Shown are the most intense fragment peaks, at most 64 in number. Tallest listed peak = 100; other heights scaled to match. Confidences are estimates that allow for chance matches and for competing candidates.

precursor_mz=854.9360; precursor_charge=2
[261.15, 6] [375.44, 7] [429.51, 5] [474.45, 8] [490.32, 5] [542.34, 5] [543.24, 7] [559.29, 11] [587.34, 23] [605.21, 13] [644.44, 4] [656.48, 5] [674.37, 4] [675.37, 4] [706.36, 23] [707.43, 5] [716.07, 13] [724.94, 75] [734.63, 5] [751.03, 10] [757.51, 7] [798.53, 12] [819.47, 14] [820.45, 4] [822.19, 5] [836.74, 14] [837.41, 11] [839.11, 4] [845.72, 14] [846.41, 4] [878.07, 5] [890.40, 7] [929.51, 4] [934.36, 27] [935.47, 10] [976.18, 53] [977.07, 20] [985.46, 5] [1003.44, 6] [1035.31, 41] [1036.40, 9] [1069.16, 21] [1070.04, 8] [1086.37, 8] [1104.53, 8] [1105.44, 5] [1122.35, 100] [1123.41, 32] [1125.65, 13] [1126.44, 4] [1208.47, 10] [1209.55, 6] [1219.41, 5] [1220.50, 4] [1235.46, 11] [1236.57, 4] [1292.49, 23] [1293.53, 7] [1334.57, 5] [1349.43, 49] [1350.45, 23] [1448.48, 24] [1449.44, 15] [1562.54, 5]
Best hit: IFVGGLSTDLTDDDIK - 0.99
Mods: none | Chemical formula: C75H121N17O28 | Precursor error: +0.4 ppm | Protein: RRM domain-containing protein (BEMITA_LOCUS4238, A0A9P0A3G1) | Species: Bemisia tabaci | Neutral mass: 1707.857 Da | Order taken from the database: D14-I15
Peak labels:
- y10+, 1122.35
- y14++, 724.94
- y13+, 1349.43
- y9+, 1035.31
- y10+ M+1, 1123.41
- y8+, 934.36
- y14+, 1448.48
- b6+, 587.34
- y12+, 1292.49
- y6+, 706.36
- y13+ M+1, 1350.45
- y7+, 819.47
- prec-H2O++, 845.72
- y5+, 605.21
- y15++, 798.53
- y11+, 1235.46
- a6+, 559.29
- y8+ M+1, 935.47
- y9+ M+1, 1036.40
- b11+, 1104.53
- b11-H2O+, 1086.37
- y12+ M+1, 1293.53
- b9+, 890.40
- b10+, 1003.44
- b2+, 261.15
- b13+, 1334.57
- b15+, 1562.54
- b12+, 1219.41
- y4+, 490.32
- y6+ M+1, 707.43
- b10-H2O+, 985.46
- y7+ M+1, 820.45
- y11+ M+1, 1236.57
- b7+, 674.37
- b12+ M+1, 1220.50

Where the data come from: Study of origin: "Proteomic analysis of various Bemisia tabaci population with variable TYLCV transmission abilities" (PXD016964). Species: Bemisia tabaci. Sample details: material: whole adult insects; medium: cotton seedlings. Cleaved with trypsin. MS instrument: LTQ Orbitrap Velos. Low-resolution MS/MS; allow 0.5 m/z on fragment masses.